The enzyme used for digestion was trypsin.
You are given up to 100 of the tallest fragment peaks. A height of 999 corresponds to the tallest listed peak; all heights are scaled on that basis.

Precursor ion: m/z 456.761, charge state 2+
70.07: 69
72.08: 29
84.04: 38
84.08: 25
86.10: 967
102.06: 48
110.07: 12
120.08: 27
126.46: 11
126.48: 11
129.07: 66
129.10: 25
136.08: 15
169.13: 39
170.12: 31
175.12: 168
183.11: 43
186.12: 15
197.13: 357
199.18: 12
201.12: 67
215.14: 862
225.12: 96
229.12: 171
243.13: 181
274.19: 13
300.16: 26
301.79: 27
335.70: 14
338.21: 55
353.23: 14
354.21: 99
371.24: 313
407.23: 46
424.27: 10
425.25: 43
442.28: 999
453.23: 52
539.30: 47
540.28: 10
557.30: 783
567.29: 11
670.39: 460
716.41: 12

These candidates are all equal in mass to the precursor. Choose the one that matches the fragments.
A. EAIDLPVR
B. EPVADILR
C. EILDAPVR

C, which is EILDAPVR.

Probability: 99%
Fragment matches:
| m/z | ion |
|---|---|
| 70.07 | immonium P |
| 72.08 | immonium V |
| 84.04 | immonium E-H2O |
| 86.10 | immonium L/I |
| 102.06 | a1+ |
| 169.13 | int. PV-CO |
| 175.12 | y1+ |
| 197.13 | int. PV |
| 201.12 | int. LD-CO |
| 215.14 | a2+ |
| 225.12 | b2-H2O+ |
| 229.12 | int. LD |
| 243.13 | b2+ |
| 274.19 | y2+ |
| 300.16 | int. LDA |
| 335.70 | y6++ |
| 338.21 | b3-H2O+ |
| 353.23 | y3-H2O+ |
| 354.21 | y3-NH3+ |
| 371.24 | y3+ |
| 424.27 | y4-H2O+ |
| 425.25 | y4-NH3+ |
| 442.28 | y4+ |
| 453.23 | b4-H2O+ |
| 539.30 | y5-H2O+ |
| 540.28 | y5-NH3+ |
| 557.30 | y5+ |
| 670.39 | y6+ |